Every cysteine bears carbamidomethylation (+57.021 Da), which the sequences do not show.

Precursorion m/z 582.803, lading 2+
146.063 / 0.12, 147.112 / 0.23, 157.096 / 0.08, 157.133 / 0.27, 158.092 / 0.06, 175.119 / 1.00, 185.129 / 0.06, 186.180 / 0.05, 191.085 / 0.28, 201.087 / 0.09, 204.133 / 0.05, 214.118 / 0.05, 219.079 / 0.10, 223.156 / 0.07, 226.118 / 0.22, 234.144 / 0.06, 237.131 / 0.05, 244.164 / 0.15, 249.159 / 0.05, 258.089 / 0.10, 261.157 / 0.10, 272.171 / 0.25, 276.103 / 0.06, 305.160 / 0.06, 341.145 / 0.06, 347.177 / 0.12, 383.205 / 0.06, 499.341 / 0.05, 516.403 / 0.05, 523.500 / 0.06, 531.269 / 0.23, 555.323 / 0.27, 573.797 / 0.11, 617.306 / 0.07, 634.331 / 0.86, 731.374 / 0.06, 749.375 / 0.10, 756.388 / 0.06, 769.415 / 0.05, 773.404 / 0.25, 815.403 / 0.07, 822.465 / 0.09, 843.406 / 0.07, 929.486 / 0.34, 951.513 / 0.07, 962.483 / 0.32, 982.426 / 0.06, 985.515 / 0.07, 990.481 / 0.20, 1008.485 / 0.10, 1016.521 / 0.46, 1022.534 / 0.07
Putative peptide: MSGVRPQSFR
Posterior probability: 0.99
Monoisotopic mass: 1163.5870 Da; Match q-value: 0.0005; From protein: Prolyl 3-hydroxylase 3 (P3H3, Q8IVL6); Organism: Homo sapiens; Neutral mass: 1163.591 Da; Residues whose order the peaks leave open: M1-S2, V4-R5, P6-Q7
Identified fragments:
y1	175.119
y5	634.331
b2	219.079
b3	276.103
b5	531.269
b7	756.388
b8	843.406
b9	990.481
y1-NH3	158.092
y2-NH3	305.160
y5-NH3	617.306
y6-NH3	773.404
y8-NH3	929.486
y9-NH3	1016.521
b3-H2O	258.089
a2	191.085
a9	962.483
precursor-H2O++	573.797
internal GV	157.096
internal PQ	226.118

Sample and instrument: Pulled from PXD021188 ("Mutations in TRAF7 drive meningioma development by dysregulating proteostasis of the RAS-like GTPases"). The sample comes from Homo sapiens. Sample conditions: material: primary meningeal cells; extract: tryptic digest, total proteome. Digestion protease: trypsin. The instrument in this experiment was Q Exactive HF.